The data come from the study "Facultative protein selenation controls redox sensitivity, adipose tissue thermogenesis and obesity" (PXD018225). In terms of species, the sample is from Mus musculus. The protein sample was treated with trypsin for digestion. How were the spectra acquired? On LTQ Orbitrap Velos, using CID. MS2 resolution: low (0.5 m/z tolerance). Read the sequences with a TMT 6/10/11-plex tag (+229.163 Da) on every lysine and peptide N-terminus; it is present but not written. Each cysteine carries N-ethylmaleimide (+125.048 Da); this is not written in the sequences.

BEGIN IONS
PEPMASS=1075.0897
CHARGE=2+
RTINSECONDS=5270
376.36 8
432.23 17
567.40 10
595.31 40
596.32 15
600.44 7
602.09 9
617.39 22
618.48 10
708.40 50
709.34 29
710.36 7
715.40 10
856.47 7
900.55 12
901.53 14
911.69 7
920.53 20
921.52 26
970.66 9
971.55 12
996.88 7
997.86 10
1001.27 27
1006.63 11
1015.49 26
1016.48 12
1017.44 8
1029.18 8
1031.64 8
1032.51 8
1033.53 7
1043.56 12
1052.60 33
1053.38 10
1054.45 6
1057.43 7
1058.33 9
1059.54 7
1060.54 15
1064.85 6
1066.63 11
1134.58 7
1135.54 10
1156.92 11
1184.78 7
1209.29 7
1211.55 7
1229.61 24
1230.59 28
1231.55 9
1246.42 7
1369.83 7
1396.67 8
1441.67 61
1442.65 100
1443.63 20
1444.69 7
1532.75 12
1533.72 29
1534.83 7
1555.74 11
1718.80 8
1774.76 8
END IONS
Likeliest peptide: AMYLPDTLS(fo)PADQLK
P(correct): 90%
Other possibilities: -
Mods: formylation on S9 | Bonds covered: 8 of 14 | Order not fixed by the main ion series: A1-M2, P5-D6, T7-L8, P10-D12, Q13-L14
Marked peaks: 376.36 y1; 432.23 b2; 567.40 a3; 595.31 b3; 596.32 b3 isotope; 600.44 y3-NH3; 617.39 y3; 618.48 y3 isotope; 708.40 b4; 709.34 b4 isotope; 715.40 y4-NH3; 900.55 y6; 920.53 b6; 1015.49 y7; 1016.48 y7 isotope; 1134.58 b8; 1211.55 y9-H2O; 1229.61 y9; 1441.67 y11; 1532.75 b12